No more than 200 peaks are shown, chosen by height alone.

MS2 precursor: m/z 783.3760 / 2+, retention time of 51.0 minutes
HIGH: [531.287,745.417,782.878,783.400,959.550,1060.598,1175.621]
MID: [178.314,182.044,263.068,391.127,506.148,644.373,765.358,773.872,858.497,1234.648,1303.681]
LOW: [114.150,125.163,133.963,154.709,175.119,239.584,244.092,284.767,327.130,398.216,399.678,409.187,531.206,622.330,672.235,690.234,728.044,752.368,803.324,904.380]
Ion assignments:
y1: 175.119
QD internal: 244.092
b2: 263.068
b3-CH4SO: 327.130
b3: 391.127
b4: 506.148
y5: 531.287
y6: 644.373
b6-H2O: 690.234
y7: 745.417
b7-H2O: 803.324
y8: 858.497
y9: 959.550
y10: 1060.598
y11: 1175.621
y12: 1303.681
Proposed peptides: {"DM[Oxidation]QDTTITLPSATR": 0.99}
Precursor error: -1.8 ppm
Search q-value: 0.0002
Observed mass: 1564.737 Da
Residues whose order the peaks leave open: D1-M2, P10-T13

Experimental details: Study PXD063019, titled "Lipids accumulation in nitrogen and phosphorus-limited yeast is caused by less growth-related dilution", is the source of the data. Species in the dataset: Yarrowia lipolytica and Rhodotorula toruloides. Experimental condition: strain: IFO0880; material: cells; method: label-free data-dependent acquisition, Orbitrap Fusion Lumos. The digestion used trypsin. Note that fragmentation was by HCD.